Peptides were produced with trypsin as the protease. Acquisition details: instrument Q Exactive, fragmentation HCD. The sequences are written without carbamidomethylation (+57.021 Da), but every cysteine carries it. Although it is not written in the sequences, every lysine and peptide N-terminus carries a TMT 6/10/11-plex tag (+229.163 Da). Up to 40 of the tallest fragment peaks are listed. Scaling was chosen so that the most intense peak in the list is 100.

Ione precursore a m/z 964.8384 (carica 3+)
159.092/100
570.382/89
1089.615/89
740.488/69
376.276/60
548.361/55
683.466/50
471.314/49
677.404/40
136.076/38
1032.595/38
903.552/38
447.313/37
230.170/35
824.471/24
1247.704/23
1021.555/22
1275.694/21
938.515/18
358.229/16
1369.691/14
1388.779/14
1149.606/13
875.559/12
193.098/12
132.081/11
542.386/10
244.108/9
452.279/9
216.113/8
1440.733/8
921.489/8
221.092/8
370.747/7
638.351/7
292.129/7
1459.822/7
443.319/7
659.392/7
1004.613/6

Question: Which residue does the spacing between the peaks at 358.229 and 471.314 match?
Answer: The gap equals 113.085 and corresponds to leucine or isoleucine (L/I), which has a residue mass of 113.084.

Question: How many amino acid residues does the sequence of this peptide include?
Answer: Length: 22 residues.

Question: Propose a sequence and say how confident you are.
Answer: GALVLGYEGWLAGYQM[Oxidation]NFETAK
Posterior probability: 0.99
Next best: none close

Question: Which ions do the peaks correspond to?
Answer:
| m/z | ion |
|---|---|
| 376.276 | y(1) |
| 447.313 | y(2) |
| 548.361 | y(3) |
| 677.404 | y(4) |
| 824.471 | y(5) |
| 938.515 | y(6) |
| 358.229 | b(2) |
| 471.314 | b(3) |
| 570.382 | b(4) |
| 683.466 | b(5) |
| 740.488 | b(6) |
| 903.552 | b(7) |
| 1032.595 | b(8) |
| 1089.615 | b(9) |
| 1275.694 | b(10) |
| 1388.779 | b(11) |
| 1459.822 | b(12) |
| 659.392 | y(4)-H2O |
| 921.489 | y(6)-NH3 |
| 1021.555 | y(7)-CH4SO |
| 1149.606 | y(8)-CH4SO |
| 1369.691 | y(10)-CH4SO |
| 1440.733 | y(11)-CH4SO |
| 443.319 | a(3) |
| 542.386 | a(4) |
| 875.559 | a(7) |
| 1247.704 | a(10) |
| 193.098 | GY-CO internal |
| 216.113 | GW-CO internal |
| 221.092 | GY internal |
| 244.108 | GW internal |
| 292.129 | YQ internal |
| 136.076 | immonium Y |
| 159.092 | immonium W |
| 230.170 | cleaved tag |

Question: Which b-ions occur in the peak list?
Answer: b2, b3, b4, b5, b6, b7, b8, b9, b10, b11 and b12.

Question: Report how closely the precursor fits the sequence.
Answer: By calculation the m/z is 964.8384, which means an error of 0.0 ppm.

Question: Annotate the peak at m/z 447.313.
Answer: What appears at m/z 447.313 is y(2), namely the last 2 residues (AK), charge 1+.

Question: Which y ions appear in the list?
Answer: y1, y2, y3, y4, y5 and y6.